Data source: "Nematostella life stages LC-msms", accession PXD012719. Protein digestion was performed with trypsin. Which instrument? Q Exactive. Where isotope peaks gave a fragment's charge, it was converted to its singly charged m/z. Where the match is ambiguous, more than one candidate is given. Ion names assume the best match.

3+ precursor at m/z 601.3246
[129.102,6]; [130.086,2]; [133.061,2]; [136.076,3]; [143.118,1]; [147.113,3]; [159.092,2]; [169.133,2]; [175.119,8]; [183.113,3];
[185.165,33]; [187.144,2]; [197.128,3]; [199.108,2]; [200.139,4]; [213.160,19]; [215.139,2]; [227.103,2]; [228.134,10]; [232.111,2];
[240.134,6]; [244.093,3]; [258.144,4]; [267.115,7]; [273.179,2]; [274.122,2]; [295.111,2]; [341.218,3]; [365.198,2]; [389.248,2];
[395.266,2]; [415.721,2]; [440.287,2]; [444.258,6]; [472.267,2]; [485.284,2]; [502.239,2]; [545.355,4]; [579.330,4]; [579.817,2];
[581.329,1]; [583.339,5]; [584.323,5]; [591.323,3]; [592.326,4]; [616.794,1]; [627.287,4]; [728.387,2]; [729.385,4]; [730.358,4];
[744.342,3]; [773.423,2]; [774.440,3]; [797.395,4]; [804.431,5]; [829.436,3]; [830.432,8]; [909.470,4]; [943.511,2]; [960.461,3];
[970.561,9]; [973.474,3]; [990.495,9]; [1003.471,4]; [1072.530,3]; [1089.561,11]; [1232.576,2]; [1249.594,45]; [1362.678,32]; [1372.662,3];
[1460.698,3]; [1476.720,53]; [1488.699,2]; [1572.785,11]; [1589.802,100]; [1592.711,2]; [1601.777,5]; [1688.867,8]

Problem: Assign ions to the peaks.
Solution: 175.119: y1 +R | 389.248: y3 +LT | 545.355: y4 +R | 273.179: y4²⁺ | 804.431: y7 +SGD | 990.495: y9 +GE | 1089.561: y10 +V | 1249.594: y11 +C(+57.02) | 1362.678: y12 +I | 1476.720: y13 +N | 1589.802: y14 +L | 1688.867: y15 +V | 213.160: b2 +LV | 440.287: b4 +LN | 973.474: y9-NH3 | 1072.530: y10-NH3 | 1232.576: y11-NH3 | 730.358: y13-NH3²⁺ | 1572.785: y14-NH3 | 185.165: a2 | 187.144: int(LT-CO) | 197.128: int(LT-H2O) | 200.139: int(LN-CO) | 215.139: int(LT) | 228.134: int(LN) | 274.122: int(IC(+57.02)) | 341.218: int(LNI)

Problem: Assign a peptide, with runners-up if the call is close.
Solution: LVLNIC(+57.02)VGESGDRLTR
Match probability: 0.99